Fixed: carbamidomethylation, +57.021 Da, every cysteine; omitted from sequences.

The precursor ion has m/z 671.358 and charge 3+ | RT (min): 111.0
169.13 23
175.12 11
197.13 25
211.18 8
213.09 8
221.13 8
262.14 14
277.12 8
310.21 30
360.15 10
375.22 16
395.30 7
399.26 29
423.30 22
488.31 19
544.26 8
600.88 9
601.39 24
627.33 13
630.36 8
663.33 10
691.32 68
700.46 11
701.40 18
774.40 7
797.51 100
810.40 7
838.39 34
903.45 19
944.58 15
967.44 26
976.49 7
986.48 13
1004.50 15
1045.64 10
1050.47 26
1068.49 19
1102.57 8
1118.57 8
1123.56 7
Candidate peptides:
- [Acetyl]-RM[Oxidation]PTFFETFPVLLLDK (0.75)
Fragment annotation:
* 262.14 = y2
* 375.22 = y3
* 488.31 = y4
* 601.39 = y5
* 700.46 = y6
* 797.51 = y7
* 399.26 = y7 2+
* 944.58 = y8
* 1045.64 = y9
* 544.26 = b4
* 691.32 = b5
* 838.39 = b6
* 967.44 = b7
* 1068.49 = b8
* 627.33 = b5-CH4SO
* 774.40 = b6-CH4SO
* 1050.47 = b8-H2O
* 663.33 = a5
* 810.40 = a6
* 169.13 = internal-PV-CO
* 197.13 = internal-PV
* 277.12 = internal-FE
* 310.21 = internal-PVL
* 423.30 = internal-PVLL

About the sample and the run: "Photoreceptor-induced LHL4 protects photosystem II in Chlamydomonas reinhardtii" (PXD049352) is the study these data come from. In terms of species, the sample is from Chlamydomonas reinhardtii. Digested with trypsin. Recorded on Orbitrap Exploris 480.